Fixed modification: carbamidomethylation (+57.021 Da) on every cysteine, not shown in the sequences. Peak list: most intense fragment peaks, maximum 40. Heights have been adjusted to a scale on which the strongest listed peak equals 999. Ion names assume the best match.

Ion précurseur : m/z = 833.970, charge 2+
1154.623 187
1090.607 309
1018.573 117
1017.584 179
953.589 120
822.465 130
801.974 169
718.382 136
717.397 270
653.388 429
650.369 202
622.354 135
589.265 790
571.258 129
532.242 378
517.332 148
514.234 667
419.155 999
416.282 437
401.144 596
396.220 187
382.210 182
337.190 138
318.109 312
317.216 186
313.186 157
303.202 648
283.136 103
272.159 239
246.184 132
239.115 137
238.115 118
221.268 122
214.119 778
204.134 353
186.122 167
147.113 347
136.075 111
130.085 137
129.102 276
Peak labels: 147.11 y1 +K; 204.13 y2 +G; 317.22 y3 +I; 416.28 y4 +V; 717.40 y7 +PGM[+15.9949]; 1017.58 y10 +TAK; 1154.62 y11 +H; 214.12 b2 +VN; 313.19 b3 +V; 650.37 b6 +SLH; 129.10 y1-H2O; 130.09 y1-NH3; 382.21 b4-H2O; 186.12 a2; 801.97 precursor-CH4SO²⁺
Best match: VNVSLHTAKPGM[+15.9949]VIGK
Match probability: 98%
PTMs: oxidation on M12 | Monoisotopic mass: 1665.9236 Da | Share of listed intensity explained: 35% | Organism: Streptococcus pneumoniae | Measured neutral mass: 1665.925 Da

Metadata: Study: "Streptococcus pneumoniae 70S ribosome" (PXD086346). Organism(s): Streptococcus pneumoniae TIGR4. The enzyme used for digestion was trypsin. Spectra were acquired on Q Exactive HF.